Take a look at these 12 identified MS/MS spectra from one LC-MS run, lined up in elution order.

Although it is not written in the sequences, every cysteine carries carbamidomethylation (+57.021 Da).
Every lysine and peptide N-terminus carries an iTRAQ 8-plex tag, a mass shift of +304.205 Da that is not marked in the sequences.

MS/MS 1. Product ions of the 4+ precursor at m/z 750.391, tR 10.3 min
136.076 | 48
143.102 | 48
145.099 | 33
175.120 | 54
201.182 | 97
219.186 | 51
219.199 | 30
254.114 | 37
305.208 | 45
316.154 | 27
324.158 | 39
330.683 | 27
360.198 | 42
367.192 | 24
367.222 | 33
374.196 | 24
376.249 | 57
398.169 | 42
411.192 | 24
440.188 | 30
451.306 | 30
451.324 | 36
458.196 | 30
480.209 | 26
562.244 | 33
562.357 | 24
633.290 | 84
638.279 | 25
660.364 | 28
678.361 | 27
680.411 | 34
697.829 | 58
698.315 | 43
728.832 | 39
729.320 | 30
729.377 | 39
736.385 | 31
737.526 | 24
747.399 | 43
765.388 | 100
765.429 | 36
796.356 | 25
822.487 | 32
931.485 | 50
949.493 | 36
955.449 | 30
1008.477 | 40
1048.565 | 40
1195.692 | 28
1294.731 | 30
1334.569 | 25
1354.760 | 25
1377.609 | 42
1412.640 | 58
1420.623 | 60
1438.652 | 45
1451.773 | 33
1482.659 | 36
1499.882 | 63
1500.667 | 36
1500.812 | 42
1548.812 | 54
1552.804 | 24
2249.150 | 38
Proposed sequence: ASQSSPSVTVDSPPESSSAAAATQK
Probability: 90%
Mods: only the fixed ones; Calculated mass: 2997.5352 Da; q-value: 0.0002; Protein: Dihydroxy-acid dehydratase (Ahy_B04g069398, A0A444ZCI6); Species: Arachis hypogaea; Observed mass: 2997.535 Da; Residues whose order the peaks leave open: S2-S4, S5-S7, T9-S12, P14-A20, T23-Q24
What each peak is: internal-PPE = 324.158 | y4-H2O++ = 367.222 | b1 = 376.249 | y1 = 451.324 | y2-NH3 = 562.357 | b4-H2O = 660.364 | b4 = 678.361 | y3 = 680.411 | b5-H2O = 747.399 | y5 = 822.487 | b7-H2O = 931.485 | b7 = 949.493 | b8 = 1048.565 | y12 = 1451.773 | y13 = 1548.812

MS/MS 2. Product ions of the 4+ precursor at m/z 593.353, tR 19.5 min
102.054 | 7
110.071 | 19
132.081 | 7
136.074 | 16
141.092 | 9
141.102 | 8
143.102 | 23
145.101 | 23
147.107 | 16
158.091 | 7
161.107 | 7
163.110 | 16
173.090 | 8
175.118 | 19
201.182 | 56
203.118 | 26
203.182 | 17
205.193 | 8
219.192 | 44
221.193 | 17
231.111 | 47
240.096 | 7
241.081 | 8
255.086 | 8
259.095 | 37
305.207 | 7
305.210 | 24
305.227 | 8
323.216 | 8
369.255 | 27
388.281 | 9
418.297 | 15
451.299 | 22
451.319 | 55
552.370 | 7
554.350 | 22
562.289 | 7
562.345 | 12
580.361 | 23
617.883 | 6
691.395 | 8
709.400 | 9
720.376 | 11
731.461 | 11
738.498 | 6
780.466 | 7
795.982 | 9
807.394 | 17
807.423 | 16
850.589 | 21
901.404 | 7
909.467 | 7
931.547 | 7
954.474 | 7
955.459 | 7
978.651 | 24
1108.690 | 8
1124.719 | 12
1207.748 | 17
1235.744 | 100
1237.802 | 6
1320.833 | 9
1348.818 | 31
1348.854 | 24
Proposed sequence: KLQEQIIEAEEK
Probability: 99%
Mods: only the fixed ones; Calculated mass: 2369.3934 Da; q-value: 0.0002; Observed mass: 2369.383 Da; Residues whose order the peaks leave open: none
What each peak is: imm(E) = 102.054 | tag ion = 305.210 | b1++ = 369.255 | y1 = 451.319 | b4++ = 554.350 | y2-H2O = 562.345 | y2 = 580.361 | y3-H2O = 691.395 | y3 = 709.400 | b7++ = 731.461 | b8++ = 795.982 | b2 = 850.589 | y5 = 909.467 | b3 = 978.651 | a5 = 1207.748 | b5 = 1235.744 | a6 = 1320.833 | b6 = 1348.854

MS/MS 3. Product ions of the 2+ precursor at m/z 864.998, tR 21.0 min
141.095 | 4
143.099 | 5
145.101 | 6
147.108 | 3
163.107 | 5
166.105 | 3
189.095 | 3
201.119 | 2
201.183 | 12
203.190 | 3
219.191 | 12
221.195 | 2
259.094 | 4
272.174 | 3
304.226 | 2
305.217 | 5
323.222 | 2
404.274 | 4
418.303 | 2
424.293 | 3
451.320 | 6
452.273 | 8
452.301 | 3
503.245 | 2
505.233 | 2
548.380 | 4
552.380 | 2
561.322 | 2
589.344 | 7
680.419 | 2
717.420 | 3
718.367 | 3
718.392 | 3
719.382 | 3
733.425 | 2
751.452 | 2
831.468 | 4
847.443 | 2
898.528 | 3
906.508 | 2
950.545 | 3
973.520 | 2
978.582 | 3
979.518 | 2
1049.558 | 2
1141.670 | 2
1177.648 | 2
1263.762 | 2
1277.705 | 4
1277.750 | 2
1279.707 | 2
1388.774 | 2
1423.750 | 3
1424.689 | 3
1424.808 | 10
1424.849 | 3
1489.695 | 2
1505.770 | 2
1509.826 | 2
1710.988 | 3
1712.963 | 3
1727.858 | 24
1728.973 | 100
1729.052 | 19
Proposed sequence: FHELFAQTK
Probability: 90%
Mods: only the fixed ones; Calculated mass: 1727.9820 Da; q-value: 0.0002; Observed mass: 1727.981 Da; Residues whose order the peaks leave open: none
What each peak is: a1 = 424.293 | y1 = 451.320 | b1 = 452.273 | b2 = 589.344 | y3 = 680.419 | b3 = 718.392 | y4 = 751.452 | b4 = 831.468 | y5 = 898.528 | b6 = 1049.558 | b7 = 1177.648 | y8 = 1277.705 | p = 1728.973

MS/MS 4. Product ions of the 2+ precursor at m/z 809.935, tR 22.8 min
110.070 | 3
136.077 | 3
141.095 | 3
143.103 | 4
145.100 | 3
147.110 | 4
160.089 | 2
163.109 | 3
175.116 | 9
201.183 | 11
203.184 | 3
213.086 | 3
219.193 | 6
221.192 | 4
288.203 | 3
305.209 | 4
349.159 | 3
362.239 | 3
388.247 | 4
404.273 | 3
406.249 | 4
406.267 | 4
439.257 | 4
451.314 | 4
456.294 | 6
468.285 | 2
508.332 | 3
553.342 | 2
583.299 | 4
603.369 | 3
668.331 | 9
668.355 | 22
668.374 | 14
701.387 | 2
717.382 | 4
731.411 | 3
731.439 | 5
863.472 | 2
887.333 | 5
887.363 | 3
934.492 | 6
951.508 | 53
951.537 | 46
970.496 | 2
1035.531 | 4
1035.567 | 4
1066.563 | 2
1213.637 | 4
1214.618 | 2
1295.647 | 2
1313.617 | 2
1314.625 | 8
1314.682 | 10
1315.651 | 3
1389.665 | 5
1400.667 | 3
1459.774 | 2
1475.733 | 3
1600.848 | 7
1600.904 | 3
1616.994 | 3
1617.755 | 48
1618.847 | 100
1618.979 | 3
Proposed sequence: TFDPHNFPALR
Probability: 99%
Mods: only the fixed ones; Calculated mass: 1617.8570 Da; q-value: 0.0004; Observed mass: 1617.855 Da; Residues whose order the peaks leave open: P4-N6, P8-A9
What each peak is: imm(H) = 110.070 | y1 = 175.116 | y2 = 288.203 | b1 = 406.267 | y4 = 456.294 | y5 = 603.369 | b3 = 668.355 | y8-NH3 = 934.492 | y8 = 951.508 | y9 = 1066.563 | b9-NH3 = 1314.625

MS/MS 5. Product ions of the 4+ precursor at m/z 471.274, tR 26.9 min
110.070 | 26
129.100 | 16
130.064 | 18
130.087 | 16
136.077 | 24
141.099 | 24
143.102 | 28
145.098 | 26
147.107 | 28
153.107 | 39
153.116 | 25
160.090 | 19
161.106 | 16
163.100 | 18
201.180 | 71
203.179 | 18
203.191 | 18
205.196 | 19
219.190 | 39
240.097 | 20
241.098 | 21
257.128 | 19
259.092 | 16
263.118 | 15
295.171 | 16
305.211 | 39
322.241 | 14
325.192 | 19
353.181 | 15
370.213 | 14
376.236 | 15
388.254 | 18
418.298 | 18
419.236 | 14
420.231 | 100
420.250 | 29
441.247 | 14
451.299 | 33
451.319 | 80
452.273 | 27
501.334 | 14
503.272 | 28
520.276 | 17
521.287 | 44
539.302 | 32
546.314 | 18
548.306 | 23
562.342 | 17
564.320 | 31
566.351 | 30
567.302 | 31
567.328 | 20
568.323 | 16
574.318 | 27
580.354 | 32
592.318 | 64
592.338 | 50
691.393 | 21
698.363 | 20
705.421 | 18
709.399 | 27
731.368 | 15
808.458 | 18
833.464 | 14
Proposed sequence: DTAIQQIVEEK
Probability: 99%
Mods: only the fixed ones; Calculated mass: 1881.0669 Da; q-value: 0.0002; Observed mass: 1881.067 Da; Residues whose order the peaks leave open: Q6-I7
What each peak is: tag ion = 305.211 | b1 = 420.231 | y1 = 451.319 | y5-H2O++ = 452.273 | b2-H2O = 503.272 | b2 = 521.287 | y2-H2O = 562.342 | a3 = 564.320 | b3-H2O = 574.318 | y2 = 580.354 | b3 = 592.318 | y3-H2O = 691.393 | b4 = 705.421 | y3 = 709.399 | y4 = 808.458 | b5 = 833.464

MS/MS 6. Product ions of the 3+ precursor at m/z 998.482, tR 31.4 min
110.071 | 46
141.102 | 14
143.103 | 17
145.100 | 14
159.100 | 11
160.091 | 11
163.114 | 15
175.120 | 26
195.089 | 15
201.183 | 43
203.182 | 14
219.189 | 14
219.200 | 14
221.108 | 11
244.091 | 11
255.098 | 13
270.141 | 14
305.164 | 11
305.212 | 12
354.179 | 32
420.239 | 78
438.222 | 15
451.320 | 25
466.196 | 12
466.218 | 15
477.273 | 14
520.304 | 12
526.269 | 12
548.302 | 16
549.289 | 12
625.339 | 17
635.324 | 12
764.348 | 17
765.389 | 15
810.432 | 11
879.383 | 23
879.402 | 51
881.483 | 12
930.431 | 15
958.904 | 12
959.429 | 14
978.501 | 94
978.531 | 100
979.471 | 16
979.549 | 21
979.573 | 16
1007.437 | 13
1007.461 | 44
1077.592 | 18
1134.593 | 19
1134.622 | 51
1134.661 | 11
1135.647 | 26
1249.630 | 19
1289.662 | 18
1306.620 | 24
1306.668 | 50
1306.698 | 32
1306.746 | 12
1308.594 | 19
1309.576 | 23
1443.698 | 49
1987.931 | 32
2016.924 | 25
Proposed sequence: DGASEDQVSDLEHGDGVPAANVGFFR
Probability: 99%
Mods: only the fixed ones; Calculated mass: 2992.4106 Da; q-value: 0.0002; Observed mass: 2992.424 Da; Residues whose order the peaks leave open: G2-A3, E5-D6, V8-D10, L11-E12, P18-A19, A20-N21, G23-F25
What each peak is: imm(H) = 110.071 | y1 = 175.120 | internal-HG = 195.089 | internal-DQ = 244.091 | y2-NH3 = 305.164 | tag ion = 305.212 | internal-PAAN = 354.179 | b1 = 420.239 | a3 = 520.304 | y4 = 526.269 | b3 = 548.302 | y5 = 625.339 | b4 = 635.324 | y7 = 810.432 | b6 = 879.402 | b15++ = 930.431 | y9 = 978.501 | a7 = 979.471 | b7 = 1007.461 | y10 = 1077.592 | y11 = 1134.593 | y12 = 1249.630 | y13 = 1306.668 | b10 = 1308.594 | y14 = 1443.698

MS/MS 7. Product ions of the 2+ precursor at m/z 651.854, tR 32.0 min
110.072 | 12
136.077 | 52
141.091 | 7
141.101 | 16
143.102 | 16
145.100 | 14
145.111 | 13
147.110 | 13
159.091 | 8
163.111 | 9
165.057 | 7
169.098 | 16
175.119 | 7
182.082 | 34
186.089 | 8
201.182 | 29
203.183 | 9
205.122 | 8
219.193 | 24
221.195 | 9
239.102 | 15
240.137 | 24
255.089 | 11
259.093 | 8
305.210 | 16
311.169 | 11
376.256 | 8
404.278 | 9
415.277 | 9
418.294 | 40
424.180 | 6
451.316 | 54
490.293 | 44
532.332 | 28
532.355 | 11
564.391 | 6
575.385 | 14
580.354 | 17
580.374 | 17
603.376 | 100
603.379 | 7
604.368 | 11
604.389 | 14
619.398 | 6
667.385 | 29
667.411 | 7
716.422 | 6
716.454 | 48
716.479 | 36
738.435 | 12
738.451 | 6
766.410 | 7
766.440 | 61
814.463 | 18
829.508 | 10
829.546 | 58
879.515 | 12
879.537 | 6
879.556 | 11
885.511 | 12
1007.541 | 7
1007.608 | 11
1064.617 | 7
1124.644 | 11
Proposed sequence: LNAYIQGGY
Probability: 99%
Mods: only the fixed ones; Calculated mass: 1301.6923 Da; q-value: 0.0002; Observed mass: 1301.693 Da; Residues whose order the peaks leave open: Q6-G7
What each peak is: imm(Y) = 136.077 | y1 = 182.082 | y2 = 239.102 | tag ion = 305.210 | b1 = 418.294 | y4 = 424.180 | b2 = 532.332 | a3 = 575.385 | b3 = 603.376 | b4 = 766.440 | b5 = 879.515 | b7 = 1064.617

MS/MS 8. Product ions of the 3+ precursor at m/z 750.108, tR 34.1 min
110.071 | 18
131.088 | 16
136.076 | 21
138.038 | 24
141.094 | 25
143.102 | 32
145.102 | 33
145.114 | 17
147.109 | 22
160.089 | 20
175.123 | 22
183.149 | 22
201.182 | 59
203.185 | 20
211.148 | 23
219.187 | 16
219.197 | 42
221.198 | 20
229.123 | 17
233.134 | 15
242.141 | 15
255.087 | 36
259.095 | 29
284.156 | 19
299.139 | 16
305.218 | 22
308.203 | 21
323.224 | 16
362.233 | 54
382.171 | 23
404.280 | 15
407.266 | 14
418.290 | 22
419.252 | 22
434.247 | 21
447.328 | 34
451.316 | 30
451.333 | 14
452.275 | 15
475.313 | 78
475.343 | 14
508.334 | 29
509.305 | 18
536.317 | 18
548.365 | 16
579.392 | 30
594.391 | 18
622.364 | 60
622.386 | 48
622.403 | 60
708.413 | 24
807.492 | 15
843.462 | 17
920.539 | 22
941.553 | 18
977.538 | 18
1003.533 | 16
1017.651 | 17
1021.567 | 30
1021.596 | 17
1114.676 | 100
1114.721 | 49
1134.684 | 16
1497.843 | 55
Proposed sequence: GIFPSNTIPPLVEAGK
Probability: 99%
Mods: only the fixed ones; Calculated mass: 2247.3088 Da; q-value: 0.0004; Protein: CAF17 C-terminal domain-containing protein (Ahy_B05g079077, A0A444Z8X5); Species: Arachis hypogaea; Observed mass: 2247.302 Da; Residues whose order the peaks leave open: P4-T7, P9-L11, E13-A14
What each peak is: b1 = 362.233 | internal-PPLV = 407.266 | a2 = 447.328 | y1 = 451.316 | y6-NH3++ = 452.275 | b2 = 475.313 | y2 = 508.334 | a3 = 594.391 | b3 = 622.386 | y4 = 708.413 | y5 = 807.492 | b7-H2O = 1003.533 | b7 = 1021.567 | y8 = 1114.676

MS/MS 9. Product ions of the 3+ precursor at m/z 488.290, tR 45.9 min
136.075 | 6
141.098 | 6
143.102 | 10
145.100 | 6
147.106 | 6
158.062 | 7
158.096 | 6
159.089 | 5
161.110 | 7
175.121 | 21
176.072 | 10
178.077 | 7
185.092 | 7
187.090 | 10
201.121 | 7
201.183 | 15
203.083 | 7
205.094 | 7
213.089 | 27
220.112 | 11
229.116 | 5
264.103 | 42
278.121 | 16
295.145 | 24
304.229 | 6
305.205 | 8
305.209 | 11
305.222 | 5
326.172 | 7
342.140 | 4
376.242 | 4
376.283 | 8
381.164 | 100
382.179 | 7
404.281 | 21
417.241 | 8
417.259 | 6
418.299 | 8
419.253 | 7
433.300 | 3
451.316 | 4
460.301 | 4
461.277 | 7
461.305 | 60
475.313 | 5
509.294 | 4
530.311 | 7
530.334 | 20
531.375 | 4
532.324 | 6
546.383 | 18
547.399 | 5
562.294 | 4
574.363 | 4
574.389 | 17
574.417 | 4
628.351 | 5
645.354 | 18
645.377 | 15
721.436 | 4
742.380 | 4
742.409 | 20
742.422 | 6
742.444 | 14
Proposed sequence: VGLFPDILER
Probability: 99%
Mods: only the fixed ones; Calculated mass: 1461.8498 Da; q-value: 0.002; Observed mass: 1461.848 Da; Residues whose order the peaks leave open: L8-E9
What each peak is: y1 = 175.121 | internal-PDI = 326.172 | a1 = 376.283 | b1 = 404.281 | y3 = 417.241 | a2 = 433.300 | b2 = 461.305 | y4 = 530.334 | a3 = 546.383 | b3 = 574.389 | y5 = 645.354 | y6 = 742.409

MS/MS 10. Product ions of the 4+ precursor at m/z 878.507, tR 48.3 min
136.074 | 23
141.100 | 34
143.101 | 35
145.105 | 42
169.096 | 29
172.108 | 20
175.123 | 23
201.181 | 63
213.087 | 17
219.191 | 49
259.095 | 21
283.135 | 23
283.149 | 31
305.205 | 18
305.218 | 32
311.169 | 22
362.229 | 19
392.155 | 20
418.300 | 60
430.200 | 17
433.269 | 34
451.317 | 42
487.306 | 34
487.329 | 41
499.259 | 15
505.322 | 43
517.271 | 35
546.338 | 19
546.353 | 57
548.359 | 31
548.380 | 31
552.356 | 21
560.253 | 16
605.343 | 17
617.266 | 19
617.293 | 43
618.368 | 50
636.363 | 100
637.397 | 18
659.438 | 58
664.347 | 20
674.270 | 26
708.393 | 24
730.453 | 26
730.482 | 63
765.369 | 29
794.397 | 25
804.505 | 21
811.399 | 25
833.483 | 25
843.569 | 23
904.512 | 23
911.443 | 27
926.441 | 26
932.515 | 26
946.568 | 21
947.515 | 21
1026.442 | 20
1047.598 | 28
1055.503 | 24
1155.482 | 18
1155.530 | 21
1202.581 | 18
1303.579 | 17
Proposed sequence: GALIAIFDSGVDPAAAGLQVTSDGKPK
Probability: 90%
Mods: only the fixed ones; Calculated mass: 3509.9862 Da; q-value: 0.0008; Observed mass: 3509.999 Da; Residues whose order the peaks leave open: F7-K25
What each peak is: b1 = 362.229 | b2 = 433.269 | y1 = 451.317 | b3 = 546.353 | y2 = 548.380 | b4 = 659.438 | b5 = 730.482 | b6 = 843.569

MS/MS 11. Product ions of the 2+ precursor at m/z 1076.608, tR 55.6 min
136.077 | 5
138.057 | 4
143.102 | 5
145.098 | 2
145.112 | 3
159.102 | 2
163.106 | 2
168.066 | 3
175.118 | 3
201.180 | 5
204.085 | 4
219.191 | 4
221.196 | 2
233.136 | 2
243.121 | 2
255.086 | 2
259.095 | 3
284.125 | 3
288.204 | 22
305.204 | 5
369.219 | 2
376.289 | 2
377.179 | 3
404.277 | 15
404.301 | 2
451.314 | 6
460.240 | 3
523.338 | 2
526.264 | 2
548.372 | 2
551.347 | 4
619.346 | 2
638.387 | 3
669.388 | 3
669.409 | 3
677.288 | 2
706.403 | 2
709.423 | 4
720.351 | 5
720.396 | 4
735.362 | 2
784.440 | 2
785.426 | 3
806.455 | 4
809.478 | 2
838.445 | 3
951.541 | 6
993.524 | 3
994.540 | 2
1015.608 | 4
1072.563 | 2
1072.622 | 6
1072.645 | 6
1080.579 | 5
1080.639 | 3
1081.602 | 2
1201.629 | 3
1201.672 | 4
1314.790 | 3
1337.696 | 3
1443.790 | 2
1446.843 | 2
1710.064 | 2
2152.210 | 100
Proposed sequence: VFSAELEGPIVFVGDIR
Probability: 99%
Mods: only the fixed ones; Calculated mass: 2151.1883 Da; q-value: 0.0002; Observed mass: 2151.201 Da; Residues whose order the peaks leave open: P9-V11, F12-D15
What each peak is: y1 = 175.118 | internal-EGP = 284.125 | y2 = 288.204 | a1 = 376.289 | b1 = 404.277 | b2 = 551.347 | b3 = 638.387 | b4 = 709.423 | b5 = 838.445 | b6 = 951.541 | y9 = 1015.608 | y10 = 1072.622 | b7 = 1080.579 | y11 = 1201.672 | y13 = 1443.790 | b11 = 1446.843 | p = 2152.210

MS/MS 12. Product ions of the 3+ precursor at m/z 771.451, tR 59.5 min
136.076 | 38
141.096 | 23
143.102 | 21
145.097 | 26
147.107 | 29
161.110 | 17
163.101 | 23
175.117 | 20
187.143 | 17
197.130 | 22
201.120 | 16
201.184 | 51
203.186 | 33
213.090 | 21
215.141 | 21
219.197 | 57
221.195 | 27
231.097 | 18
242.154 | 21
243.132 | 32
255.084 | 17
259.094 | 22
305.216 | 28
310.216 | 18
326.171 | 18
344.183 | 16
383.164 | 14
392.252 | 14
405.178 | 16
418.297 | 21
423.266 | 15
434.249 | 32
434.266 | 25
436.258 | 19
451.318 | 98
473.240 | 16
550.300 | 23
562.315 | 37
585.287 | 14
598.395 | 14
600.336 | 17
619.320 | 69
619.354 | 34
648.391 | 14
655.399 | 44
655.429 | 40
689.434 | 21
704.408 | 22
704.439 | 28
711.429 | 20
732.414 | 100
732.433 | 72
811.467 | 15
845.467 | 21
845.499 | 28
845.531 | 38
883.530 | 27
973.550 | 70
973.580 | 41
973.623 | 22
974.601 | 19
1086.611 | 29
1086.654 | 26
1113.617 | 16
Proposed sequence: EQGLLQILTELDGFK
Probability: 99%
Mods: only the fixed ones; Calculated mass: 2311.3249 Da; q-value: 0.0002; Observed mass: 2311.331 Da; Residues whose order the peaks leave open: G3-L4, T9-E10, L11-D12
What each peak is: internal-LTE-H2O = 326.171 | internal-LTE = 344.183 | b1 = 434.249 | y1 = 451.318 | b2 = 562.315 | y2 = 598.395 | y3 = 655.399 | b4 = 732.414 | b5 = 845.499 | y5 = 883.530 | b6 = 973.550 | b7 = 1086.654 | y7 = 1113.617

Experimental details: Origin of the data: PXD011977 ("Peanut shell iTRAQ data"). The sample was sourced from Arachis hypogaea. Conditions of this sample: run type: fraction series; material: shell; extract: high-pH reversed-phase peptide fraction; itraq channels: mixed treatment conditions. Enzyme: trypsin. Spectrometer: TripleTOF 5600.